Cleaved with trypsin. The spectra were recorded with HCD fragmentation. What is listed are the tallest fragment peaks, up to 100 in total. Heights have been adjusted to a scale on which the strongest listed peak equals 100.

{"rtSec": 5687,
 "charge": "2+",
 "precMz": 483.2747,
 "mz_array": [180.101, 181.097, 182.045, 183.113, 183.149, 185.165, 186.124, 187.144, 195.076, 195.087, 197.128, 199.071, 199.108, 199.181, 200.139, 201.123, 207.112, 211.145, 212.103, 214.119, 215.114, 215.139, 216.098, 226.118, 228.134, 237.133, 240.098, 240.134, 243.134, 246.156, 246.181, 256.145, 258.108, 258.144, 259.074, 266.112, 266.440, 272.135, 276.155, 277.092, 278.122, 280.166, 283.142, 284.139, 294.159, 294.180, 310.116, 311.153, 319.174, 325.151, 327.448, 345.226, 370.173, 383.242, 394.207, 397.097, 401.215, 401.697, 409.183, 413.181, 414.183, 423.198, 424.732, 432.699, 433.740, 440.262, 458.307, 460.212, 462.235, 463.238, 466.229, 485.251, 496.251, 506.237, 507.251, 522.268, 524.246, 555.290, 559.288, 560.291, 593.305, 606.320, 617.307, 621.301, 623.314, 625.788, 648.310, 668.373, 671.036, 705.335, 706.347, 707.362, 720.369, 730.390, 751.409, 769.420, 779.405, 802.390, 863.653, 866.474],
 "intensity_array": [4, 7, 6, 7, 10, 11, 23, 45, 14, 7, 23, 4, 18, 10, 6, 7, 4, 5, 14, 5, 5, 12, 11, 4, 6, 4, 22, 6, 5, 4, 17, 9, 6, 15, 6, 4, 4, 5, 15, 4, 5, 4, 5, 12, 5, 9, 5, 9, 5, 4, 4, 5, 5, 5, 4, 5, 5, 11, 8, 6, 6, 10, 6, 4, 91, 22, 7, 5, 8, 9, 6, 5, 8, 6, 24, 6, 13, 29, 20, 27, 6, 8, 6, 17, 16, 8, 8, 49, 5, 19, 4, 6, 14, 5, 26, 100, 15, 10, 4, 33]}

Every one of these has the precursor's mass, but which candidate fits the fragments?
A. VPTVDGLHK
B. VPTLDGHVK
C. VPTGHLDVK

B, sequence VPTLDGHVK. For the b and y ions, the match counts are 5 for A, 10 for B and 7 for C.

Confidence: 0.99
Peak labels: y2 at 246.181, y3 at 383.242, y4 at 440.262, y5 at 555.290, y6 at 668.373, y7 at 769.420, y8 at 866.474, y8²⁺ at 433.740, b2 at 197.128, b7 at 720.369, y7-H2O at 751.409, y8-H2O²⁺ at 424.732, b3-H2O at 280.166, b8-H2O²⁺ at 401.215, internal GHV at 294.159, internal DGH at 310.116, internal DGHV at 409.183, internal LDGH at 423.198, internal PTLDGH at 621.301